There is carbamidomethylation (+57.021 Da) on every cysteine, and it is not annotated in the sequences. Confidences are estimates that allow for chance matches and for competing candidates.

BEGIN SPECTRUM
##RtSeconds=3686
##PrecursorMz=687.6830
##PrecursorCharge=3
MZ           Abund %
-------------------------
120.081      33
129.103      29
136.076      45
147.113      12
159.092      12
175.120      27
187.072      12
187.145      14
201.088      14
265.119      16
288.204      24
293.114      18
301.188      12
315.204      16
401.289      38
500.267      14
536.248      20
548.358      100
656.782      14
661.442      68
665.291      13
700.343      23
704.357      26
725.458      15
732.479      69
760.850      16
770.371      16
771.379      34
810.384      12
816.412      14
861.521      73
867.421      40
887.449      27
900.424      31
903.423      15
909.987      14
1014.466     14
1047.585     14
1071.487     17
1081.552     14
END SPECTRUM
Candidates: {"SGVTHFAAENGEEALFIIR": "99%"}
Mods: none
Molecular formula: C92H141N25O29
Bonds covered: 12 of 18
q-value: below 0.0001
Observed mass: 2060.027 Da
Fragment matches: 175.120 = y(1) | 288.204 = y(2) | 401.289 = y(3) | 548.358 = y(4) | 661.442 = y(5) | 732.479 = y(6) | 861.521 = y(7) | 1047.585 = y(9) | 700.343 = b(7) | 771.379 = b(8) | 900.424 = b(9) | 1014.466 = b(10) | 1071.487 = b(11) | 536.248 = b(11)(2+) | 665.291 = b(13)(2+) | 656.782 = b(13)-NH3(2+) | 187.072 = internal-GE | 201.088 = internal-AE | 120.081 = F immonium
Likely also present: YETIYGFPMPR [z=2] - 293.114 = b(2) | 500.267 = y(4) | 704.357 = y(6) | 867.421 = y(7) | 1081.552 = y(9)

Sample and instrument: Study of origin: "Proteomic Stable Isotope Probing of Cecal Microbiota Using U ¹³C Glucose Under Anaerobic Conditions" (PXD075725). Proteomic stable isotope probing was used to identify active members of mouse cecal microbiota that assimilate carbon from glucose. Cecal microbiota were incubated anaerobically in deoxygenated M9 medium with 100% U-13C glucose, and proteins were analysed by metaproteomics to measure 13C incorporation. Experimental condition: organism: mouse cecal microbiota; treatment: 100% U-13C glucose labelling; medium: deoxygenated M9 medium with 0.3 g/L sodium thioglycolate; setting: anaerobic incubation. The proteins underwent trypsin digestion. Tandem mass spectra were obtained on Orbitrap Fusion Lumos by means of HCD fragmentation.